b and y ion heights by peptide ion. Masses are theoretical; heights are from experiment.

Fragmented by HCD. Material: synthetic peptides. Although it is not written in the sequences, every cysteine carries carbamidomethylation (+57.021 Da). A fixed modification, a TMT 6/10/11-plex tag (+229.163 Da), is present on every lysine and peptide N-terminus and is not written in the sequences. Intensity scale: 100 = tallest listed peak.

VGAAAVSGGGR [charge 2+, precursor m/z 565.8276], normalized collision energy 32
175.119 | 12 "y1"
329.239 | 37 "b1"
386.260 | 10 "b2"
433.215 | 7 "y5"
457.297 | 17 "b3"
528.334 | 16 "b4"
532.284 | 7 "y6"
599.371 | 31 "b5"
603.321 | 10 "y7"
674.358 | 17 "y8"
698.440 | 35 "b6"
745.395 | 9 "y9"
785.472 | 17 "b7"
802.417 | 100 "y10"
899.515 | 11 "b9"
956.536 | 18 "b10"

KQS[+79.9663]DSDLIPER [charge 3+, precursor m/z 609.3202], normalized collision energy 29
175.119 | 100 "y1"
294.218 | 22 "b1(2+)"
358.247 | 24 "b2(2+)"
401.214 | 51 "y3"
441.746 | 5 "b3(2+)"
499.260 | 51 "b4(2+)"
514.298 | 11 "y4"
542.776 | 10 "b5(2+)"
600.289 | 84 "b6(2+)"
627.382 | 77 "y5"
656.831 | 38 "b7(2+)"
713.373 | 43 "b8(2+)"
742.409 | 12 "y6"
826.421 | 19 "b10(2+)"
829.441 | 48 "y7"
944.468 | 17 "y8"

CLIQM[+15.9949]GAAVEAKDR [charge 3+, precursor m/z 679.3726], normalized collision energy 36
175.119 | 100 "y1"
290.146 | 5 "y2"
359.724 | 36 "y4(2+)"
390.201 | 38 "b1"
424.245 | 9 "y5(2+)"
473.780 | 16 "y6(2+)"
503.285 | 59 "b2"
509.298 | 14 "y7(2+)"
544.817 | 10 "y8(2+)"
573.327 | 29 "y9(2+)"
616.369 | 81 "b3"
710.874 | 5 "y11(2+)"
718.441 | 19 "y4"
744.428 | 53 "b4"
767.416 | 5 "y12(2+)"
823.958 | 9 "y13(2+)"
847.484 | 28 "y5"
931.499 | 34 "b13(2+)"
946.552 | 24 "y6"
948.484 | 5 "b6"
1017.589 | 26 "y7"
1019.522 | 7 "b7"
1088.626 | 7 "y8"
1090.559 | 10 "b8"
1145.648 | 29 "y9"

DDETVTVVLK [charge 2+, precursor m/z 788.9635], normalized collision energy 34
345.197 | 100 "b1"
376.276 | 80 "y1"
460.224 | 49 "b2"
489.360 | 43 "y2"
588.428 | 32 "y3"
589.267 | 22 "b3"
687.497 | 14 "y4"
690.314 | 27 "b4"
887.613 | 9 "y6"
890.430 | 22 "b6"
988.660 | 8 "y7"
989.499 | 20 "b7"
1088.567 | 23 "b8"
1117.703 | 9 "y8"
1201.651 | 9 "b9"
1232.730 | 9 "y9"

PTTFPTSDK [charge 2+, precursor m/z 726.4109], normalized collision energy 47
327.223 | 4 "b1"
376.276 | 100 "y1"
428.271 | 49 "b2"
491.303 | 9 "y2"
529.318 | 38 "b3"
578.335 | 15 "y3"
676.387 | 11 "b4"
679.382 | 12 "y4"
776.435 | 34 "y5"
923.504 | 4 "y6"

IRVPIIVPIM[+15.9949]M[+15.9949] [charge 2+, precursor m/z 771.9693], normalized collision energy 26
166.053 | 5 "y1"
313.089 | 35 "y2"
343.254 | 2 "b1"
426.173 | 2 "y3"
461.326 | 2 "b6(2+)"
499.355 | 2 "b2"
510.860 | 18 "b7(2+)"
523.225 | 100 "y4"
559.387 | 9 "b8(2+)"
598.424 | 4 "b3"
615.929 | 17 "b9(2+)"
622.294 | 11 "y5"
689.446 | 32 "b10(2+)"
695.477 | 3 "b4"
735.378 | 2 "y6"
808.561 | 4 "b5"
921.645 | 14 "b6"
945.515 | 1 "y8"
1020.713 | 96 "b7"
1200.684 | 1 "y10"
1230.850 | 16 "b9"
1377.885 | 3 "b10"

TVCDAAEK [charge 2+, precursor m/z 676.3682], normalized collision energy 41
331.218 | 69 "b1"
376.276 | 68 "y1"
430.286 | 29 "b2"
505.318 | 32 "y2"
576.355 | 27 "y3"
590.317 | 18 "b3"
647.393 | 72 "y4"
705.344 | 100 "b4"
762.419 | 19 "y5"
776.381 | 35 "b5"
847.418 | 27 "b6"
922.450 | 34 "y6"
976.461 | 25 "b7"
1021.519 | 24 "y7"

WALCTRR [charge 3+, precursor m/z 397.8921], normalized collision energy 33
166.114 | 2 "y2(2+)"
175.119 | 54 "y1"
216.638 | 9 "y3(2+)"
296.653 | 4 "y4(2+)"
331.220 | 2 "y2"
353.195 | 5 "y5(2+)"
388.713 | 22 "y6(2+)"
416.250 | 31 "b1"
432.268 | 7 "y3"
487.287 | 100 "b2"
509.279 | 17 "b6(2+)"
592.298 | 6 "y4"
600.371 | 25 "b3"
705.382 | 2 "y5"
760.401 | 7 "b4"
776.420 | 3 "y6"
861.449 | 2 "b5"

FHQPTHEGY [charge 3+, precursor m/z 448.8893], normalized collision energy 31
182.081 | 24 "y1"
239.103 | 10 "y2"
257.652 | 13 "b2(2+)"
321.682 | 27 "b3(2+)"
370.208 | 2 "b4(2+)"
377.239 | 52 "b1"
420.732 | 7 "b5(2+)"
489.261 | 11 "b6(2+)"
505.204 | 19 "y4"
514.298 | 100 "b2"
553.783 | 4 "b7(2+)"
582.293 | 6 "b8(2+)"
606.252 | 7 "y5"
642.356 | 23 "b3"
703.305 | 28 "y6"
739.409 | 1 "b4"
840.457 | 10 "b5"

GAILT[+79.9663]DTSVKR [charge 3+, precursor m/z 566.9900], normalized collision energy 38
175.119 | 15 "y1"
266.692 | 1 "y2(2+)"
287.192 | 3 "b1"
316.226 | 1 "y3(2+)"
358.229 | 9 "b2"
359.742 | 3 "y4(2+)"
410.266 | 100 "y5(2+)"
467.780 | 7 "y6(2+)"
471.313 | 12 "b3"
584.397 | 4 "b4"

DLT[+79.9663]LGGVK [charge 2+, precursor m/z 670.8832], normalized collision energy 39
345.197 | 67 "b1"
376.276 | 100 "y1"
458.281 | 21 "b2"
475.344 | 8 "y2"
532.366 | 13 "y3"
589.387 | 39 "y4"
702.471 | 30 "y5"
965.491 | 3 "b7"